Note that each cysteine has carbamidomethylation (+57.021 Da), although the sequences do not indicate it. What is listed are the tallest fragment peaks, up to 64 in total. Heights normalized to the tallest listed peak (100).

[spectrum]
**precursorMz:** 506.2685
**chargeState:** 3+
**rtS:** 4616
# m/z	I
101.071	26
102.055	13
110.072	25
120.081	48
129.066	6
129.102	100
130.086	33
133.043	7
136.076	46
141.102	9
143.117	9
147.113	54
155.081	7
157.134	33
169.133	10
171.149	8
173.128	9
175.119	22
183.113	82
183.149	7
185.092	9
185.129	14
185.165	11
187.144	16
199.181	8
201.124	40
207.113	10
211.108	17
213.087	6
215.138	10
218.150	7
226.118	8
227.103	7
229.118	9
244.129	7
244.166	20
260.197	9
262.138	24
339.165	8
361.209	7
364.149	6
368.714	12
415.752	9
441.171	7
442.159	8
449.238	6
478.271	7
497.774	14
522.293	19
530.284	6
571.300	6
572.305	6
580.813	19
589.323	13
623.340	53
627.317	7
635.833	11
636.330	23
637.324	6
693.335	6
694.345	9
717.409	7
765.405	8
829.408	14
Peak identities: 147.113 -> y1 +K, 262.138 -> y2 +N[Deamidated], 361.209 -> y3 +V, 589.323 -> y5 +EV, 717.409 -> y6 +K, 415.752 -> y7(2+) +L, 530.284 -> y9(2+) +ND, 580.813 -> y10(2+) +T, 229.118 -> b2 +EV, 129.102 -> y1-H2O, 130.086 -> y1-NH3, 244.129 -> y2-H2O, 571.300 -> y5-H2O, 572.305 -> y10-NH3(2+), 635.833 -> y11-H2O(2+), 636.330 -> y11-NH3(2+), 211.108 -> b2-H2O, 339.165 -> b3-H2O, 102.055 -> a1, 201.124 -> a2, 101.071 -> Imm-Q
Candidate peptides:
  EVQTNDLKEVVN[Deamidated]K: confident
Modifications: deamidation on N12
Elemental formula: C64H109N17O25
Precursor error: +3.7 ppm

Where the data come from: The biological source of the sample is Homo sapiens. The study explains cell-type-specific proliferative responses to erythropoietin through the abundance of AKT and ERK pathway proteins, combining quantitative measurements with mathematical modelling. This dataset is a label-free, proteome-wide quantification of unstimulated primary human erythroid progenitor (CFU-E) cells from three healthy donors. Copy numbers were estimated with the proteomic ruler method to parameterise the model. Protease used: trypsin. Frag. method: HCD.